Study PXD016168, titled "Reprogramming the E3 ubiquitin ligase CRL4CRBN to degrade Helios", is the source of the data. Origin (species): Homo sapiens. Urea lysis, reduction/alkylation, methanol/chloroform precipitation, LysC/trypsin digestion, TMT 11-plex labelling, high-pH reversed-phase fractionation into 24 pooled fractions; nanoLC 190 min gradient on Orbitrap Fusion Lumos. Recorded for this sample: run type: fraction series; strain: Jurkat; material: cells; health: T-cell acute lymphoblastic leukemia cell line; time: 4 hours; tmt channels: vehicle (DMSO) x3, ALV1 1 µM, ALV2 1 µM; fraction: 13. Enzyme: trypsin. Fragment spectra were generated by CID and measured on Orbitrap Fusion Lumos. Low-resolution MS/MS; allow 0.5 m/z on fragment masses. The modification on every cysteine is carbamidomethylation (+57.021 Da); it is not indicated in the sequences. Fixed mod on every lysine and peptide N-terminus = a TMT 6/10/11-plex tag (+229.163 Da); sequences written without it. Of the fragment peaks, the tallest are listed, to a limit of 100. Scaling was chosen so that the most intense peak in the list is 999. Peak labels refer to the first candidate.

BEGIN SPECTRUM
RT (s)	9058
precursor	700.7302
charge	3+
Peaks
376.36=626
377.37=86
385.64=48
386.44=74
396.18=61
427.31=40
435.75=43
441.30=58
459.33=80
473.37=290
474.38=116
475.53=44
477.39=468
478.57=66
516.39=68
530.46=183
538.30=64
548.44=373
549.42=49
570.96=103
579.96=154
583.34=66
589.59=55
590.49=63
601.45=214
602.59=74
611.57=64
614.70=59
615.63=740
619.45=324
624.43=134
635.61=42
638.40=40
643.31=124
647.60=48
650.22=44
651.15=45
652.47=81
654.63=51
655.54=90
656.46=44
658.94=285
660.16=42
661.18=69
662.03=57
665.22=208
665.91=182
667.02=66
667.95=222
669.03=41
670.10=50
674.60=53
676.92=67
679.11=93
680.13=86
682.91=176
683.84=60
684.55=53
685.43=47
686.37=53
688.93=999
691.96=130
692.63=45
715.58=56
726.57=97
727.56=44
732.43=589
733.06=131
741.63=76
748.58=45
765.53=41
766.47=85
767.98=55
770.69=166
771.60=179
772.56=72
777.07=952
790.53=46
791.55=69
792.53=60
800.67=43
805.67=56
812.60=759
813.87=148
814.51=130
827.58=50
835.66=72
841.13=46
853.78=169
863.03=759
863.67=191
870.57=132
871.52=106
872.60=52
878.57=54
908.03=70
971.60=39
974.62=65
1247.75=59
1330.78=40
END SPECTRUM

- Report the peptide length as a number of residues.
  The peptide is 16 residues long.

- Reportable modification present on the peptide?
  No reportable modification.

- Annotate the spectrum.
  376.36 is y1, 477.39 is y2, 548.44 is y3, 619.45 is y4, 766.47 is y5, 516.39 is b3, 726.57 is b5, 827.58 is b6, 974.62 is b7, 1247.75 is b10, 624.43 is b10^2, 667.95 is b11^2, 777.07 is b13^2, 812.60 is b14^2, 863.03 is b15^2, 459.33 is y2-H2O, 530.46 is y3-H2O, 601.45 is y4-H2O, 679.11 is y11-H2O^2, 579.96 is b9-H2O^2, 615.63 is b10-H2O^2, 658.94 is b11-H2O^2, 732.43 is b12-H2O^2, 377.37 is y1 13C, 478.57 is y2 13C, 549.42 is y3 13C, 602.59 is y4-H2O 13C, 727.56 is b5 13C

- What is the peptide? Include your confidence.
  SAQPITFTTASFAATK (0.99)